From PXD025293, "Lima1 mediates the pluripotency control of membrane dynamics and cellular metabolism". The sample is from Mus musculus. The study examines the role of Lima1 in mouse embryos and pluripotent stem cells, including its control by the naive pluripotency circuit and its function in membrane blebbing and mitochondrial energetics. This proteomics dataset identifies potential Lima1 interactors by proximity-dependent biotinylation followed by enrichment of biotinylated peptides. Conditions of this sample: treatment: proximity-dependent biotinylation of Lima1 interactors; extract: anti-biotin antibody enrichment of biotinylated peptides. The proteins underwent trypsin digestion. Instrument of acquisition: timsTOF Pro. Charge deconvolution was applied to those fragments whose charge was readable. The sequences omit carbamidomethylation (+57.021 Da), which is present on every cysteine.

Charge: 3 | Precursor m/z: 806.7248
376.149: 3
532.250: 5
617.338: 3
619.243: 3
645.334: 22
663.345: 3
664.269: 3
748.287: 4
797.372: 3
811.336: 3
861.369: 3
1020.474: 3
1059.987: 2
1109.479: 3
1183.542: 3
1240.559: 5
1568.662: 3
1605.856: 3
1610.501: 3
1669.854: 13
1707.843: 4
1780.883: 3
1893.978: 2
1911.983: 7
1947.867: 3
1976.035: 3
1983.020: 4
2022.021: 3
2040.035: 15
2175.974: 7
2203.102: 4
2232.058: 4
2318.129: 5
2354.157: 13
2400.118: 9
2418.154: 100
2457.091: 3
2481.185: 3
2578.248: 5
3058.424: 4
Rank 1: SVNCHLNM[+15.9949]ETSDFLGGLRPVR
Confidence: 0.50
Could also be: something unlisted (prob. 0.50)
Peak assignments:
376.149: 3 [none]
532.250: 5 [none]
617.338: 3 [none]
619.243: 3 [none]
645.334: 22 [none]
663.345: 3 [none]
664.269: 3 [none]
748.287: 4 [none]
797.372: 3 [none]
811.336: 3 [none]
861.369: 3 [b15(2+)]
1020.474: 3 [none]
1059.987: 2 [none]
1109.479: 3 [none]
1183.542: 3 [none]
1240.559: 5 [none]
1568.662: 3 [none]
1605.856: 3 [none]
1610.501: 3 [none]
1669.854: 13 [none]
1707.843: 4 [y15]
1780.883: 3 [none]
1893.978: 2 [none]
1911.983: 7 [none]
1947.867: 3 [none]
1976.035: 3 [none]
1983.020: 4 [none]
2022.021: 3 [none]
2040.035: 15 [none]
2175.974: 7 [none]
2203.102: 4 [none]
2232.058: 4 [y19]
2318.129: 5 [none]
2354.157: 13 [none]
2400.118: 9 [none]
2418.154: 100 [precursor]
2457.091: 3 [none]
2481.185: 3 [none]
2578.248: 5 [none]
3058.424: 4 [none]